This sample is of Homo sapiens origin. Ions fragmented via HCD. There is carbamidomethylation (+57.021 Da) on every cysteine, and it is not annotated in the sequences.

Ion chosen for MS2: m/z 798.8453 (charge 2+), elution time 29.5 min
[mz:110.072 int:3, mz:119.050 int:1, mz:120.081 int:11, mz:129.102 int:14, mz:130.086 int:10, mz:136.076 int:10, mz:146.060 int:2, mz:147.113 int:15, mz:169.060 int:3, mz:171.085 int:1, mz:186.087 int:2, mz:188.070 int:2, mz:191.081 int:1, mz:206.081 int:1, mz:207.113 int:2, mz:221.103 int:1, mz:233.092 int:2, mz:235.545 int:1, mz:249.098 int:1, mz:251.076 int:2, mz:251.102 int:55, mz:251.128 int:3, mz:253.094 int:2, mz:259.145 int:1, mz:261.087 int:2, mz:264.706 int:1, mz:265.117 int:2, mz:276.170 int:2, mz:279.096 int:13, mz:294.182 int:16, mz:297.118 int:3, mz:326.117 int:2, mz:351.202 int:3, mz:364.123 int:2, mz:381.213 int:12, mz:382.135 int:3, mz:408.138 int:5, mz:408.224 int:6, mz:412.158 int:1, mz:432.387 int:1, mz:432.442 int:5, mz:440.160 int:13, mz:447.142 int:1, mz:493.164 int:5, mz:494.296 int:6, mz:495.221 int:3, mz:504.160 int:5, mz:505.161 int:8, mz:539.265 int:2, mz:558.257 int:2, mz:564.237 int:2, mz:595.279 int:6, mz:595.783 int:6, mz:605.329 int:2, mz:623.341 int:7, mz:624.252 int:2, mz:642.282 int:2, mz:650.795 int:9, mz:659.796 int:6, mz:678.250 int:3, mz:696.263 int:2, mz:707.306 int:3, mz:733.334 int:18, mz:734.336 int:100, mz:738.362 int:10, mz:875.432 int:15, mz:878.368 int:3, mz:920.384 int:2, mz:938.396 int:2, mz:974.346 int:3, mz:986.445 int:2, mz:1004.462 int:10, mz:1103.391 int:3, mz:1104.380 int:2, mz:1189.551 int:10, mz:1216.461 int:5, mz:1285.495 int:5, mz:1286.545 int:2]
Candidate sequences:
* DYEGQEHDELSFK (99%)
Modified residues: none; Calculated mass: 1595.6740 Da; Precursor error: +1.3 ppm; Explained intensity: 56%; Cleavages seen: 10 of 12; Protein: Protein kinase C and casein kinase substrate in neurons protein 2 (PACSIN2, Q9UNF0); Position in protein: 436-448; Taxon: Homo sapiens
Fragment matches:
mz,ion
251.102,a_2
294.182,y_2
147.113,y_1
875.432,y_7
129.102,y_1-H2O
279.096,b_2
381.213,y_3
120.081,imm F
738.362,y_6
136.076,imm Y
1189.551,y_10
1004.462,y_8
130.086,y_1-NH3
650.795,y_11-H2O++
623.341,y_5
494.296,y_4
595.783,y_10++ isotope
595.279,y_10++
659.796,y_11++
1285.495,b_11-H2O
1216.461,b_10
408.138,b_3
382.135,internal EHD
110.072,imm H
1103.391,b_9
974.346,b_8
495.221,internal HDEL
364.123,internal EHD-H2O
605.329,y_5-H2O
253.094,internal HD
986.445,y_8-H2O
558.257,y_9-NH3++
276.170,y_2-H2O
186.087,internal GQ
261.087,b_2-H2O